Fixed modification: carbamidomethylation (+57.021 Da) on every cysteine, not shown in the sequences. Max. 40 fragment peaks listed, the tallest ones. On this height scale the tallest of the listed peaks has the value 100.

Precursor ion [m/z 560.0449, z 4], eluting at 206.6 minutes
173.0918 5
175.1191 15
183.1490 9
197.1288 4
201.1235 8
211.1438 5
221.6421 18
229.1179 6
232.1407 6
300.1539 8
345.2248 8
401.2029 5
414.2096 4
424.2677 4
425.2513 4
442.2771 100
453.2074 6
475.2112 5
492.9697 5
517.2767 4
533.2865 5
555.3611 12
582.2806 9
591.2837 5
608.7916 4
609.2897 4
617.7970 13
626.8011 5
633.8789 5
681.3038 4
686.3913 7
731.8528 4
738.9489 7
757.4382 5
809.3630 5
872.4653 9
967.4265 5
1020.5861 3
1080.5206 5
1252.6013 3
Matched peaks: 175.1191: y1 +R, 232.1407: y2 +G, 345.2248: y3 +I, 442.2771: y4 +P, 221.6421: y4^2+, 555.3611: y5 +I, 757.4382: y7 +AM, 872.4653: y8 +D, 453.2074: b4, 681.3038: b6 +PM, 809.3630: b7 +Q, 967.4265: b9 +TG, 1080.5206: b10 +I, 591.2837: b11^2+ +T, 1252.6013: b12 +A, 626.8011: b12^2+, 424.2677: y4-H2O, 425.2513: y4-NH3, 475.2112: b9-H2O^2+, 582.2806: b11-H2O^2+, 617.7970: b12-H2O^2+, 731.8528: b14-H2O^2+, 173.0918: internal TA, 183.1490: internal IP-CO, 201.1235: internal ID-CO, 211.1438: internal IP, 229.1179: internal ID, 300.1539: internal AID, 401.2029: internal TAID
Candidate: SVHEPMQTGITAIDAMIPIGR
Confidence: 99%
Elemental formula: C96H161N27O30S2 | Monoisotopic mass: 2236.1344 Da | Precursor mass error: +7.2 ppm | Matched intensity: 85% | Cleavages seen: 14 of 20 | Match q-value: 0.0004 | Precursor neutral mass: 2236.150 Da

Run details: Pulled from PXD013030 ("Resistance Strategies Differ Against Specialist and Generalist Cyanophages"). Recorded for this sample: organism: Synechococcus; treatment: cyanophage infection. Enzyme used for proteolysis: trypsin. Fragmentation: HCD; instrument: Q Exactive.